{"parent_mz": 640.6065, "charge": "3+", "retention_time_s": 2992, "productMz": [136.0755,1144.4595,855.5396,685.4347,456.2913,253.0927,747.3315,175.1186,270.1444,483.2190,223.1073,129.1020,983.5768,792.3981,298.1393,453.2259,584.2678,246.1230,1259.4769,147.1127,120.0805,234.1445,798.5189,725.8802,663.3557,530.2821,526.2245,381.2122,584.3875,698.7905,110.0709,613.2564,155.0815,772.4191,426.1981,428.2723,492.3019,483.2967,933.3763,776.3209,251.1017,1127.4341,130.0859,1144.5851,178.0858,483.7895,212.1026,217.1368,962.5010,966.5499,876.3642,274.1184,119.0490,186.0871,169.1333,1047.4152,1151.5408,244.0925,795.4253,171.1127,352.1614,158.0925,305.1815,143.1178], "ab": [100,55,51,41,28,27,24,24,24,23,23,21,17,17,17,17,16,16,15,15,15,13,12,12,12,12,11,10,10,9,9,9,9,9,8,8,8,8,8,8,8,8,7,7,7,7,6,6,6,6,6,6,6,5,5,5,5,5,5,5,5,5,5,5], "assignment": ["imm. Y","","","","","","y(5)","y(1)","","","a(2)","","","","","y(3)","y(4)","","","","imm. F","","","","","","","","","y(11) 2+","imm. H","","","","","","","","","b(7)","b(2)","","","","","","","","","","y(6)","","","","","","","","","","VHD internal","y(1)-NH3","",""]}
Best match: YSSSVHDPNGEYMFMR
How sure: 99%
Molecular formula: C83H118N22O27S2; Precursor mass error: -0.1 ppm; Share of listed intensity explained: 29%; Bonds covered: 8 of 15; Species: Homo sapiens

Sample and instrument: Sampled organism(s): Homo sapiens. Recorded for this sample: clinical group: histologically normal; time: adult; material: CD8+ T cells; extract: basic reversed-phase peptide fractionation; method: basic reversed-phase fractionation, LTQ Orbitrap Elite; fraction: 11. The digesting enzyme was trypsin. Dissociation method: HCD.